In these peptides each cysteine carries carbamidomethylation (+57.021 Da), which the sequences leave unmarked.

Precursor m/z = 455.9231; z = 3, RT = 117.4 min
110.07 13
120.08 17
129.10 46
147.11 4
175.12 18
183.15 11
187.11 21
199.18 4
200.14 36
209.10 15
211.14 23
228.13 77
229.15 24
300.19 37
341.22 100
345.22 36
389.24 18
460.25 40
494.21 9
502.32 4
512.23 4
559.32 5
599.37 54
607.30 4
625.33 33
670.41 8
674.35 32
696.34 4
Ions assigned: {"y(5)": 599.37, "y(1)-H2O": 129.10, "y(5)^2+": 300.19, "y(3)": 389.24, "b(2)": 209.10, "imm. H": 110.07, "b(5)-H2O": 494.21, "y(6)": 670.41, "b(6)-H2O": 607.30, "y(4)": 502.32, "y(1)": 147.11, "b(7)": 696.34, "b(5)": 512.23}
Candidate peptides:
* AHMATLAAPLIEK | high
PTMs: none
Molecular formula: C61H104N16O17S
Precursor error: -0.8 ppm
Cleavages seen: 7 of 12
Organism: Pseudomonas putida
Residues whose order the peaks leave open: A1-H2, M3-T5, L6-A7, I11-E12

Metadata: The material is from Pseudomonas putida KT2440. Sample conditions: strain: PaW85 (KT2440 isogenic); material: whole cells; genotype: truA deletion; medium: M9 glucose + casamino acids; time: mid-log phase. Proteolysis: trypsin. Recorded on LTQ Orbitrap XL.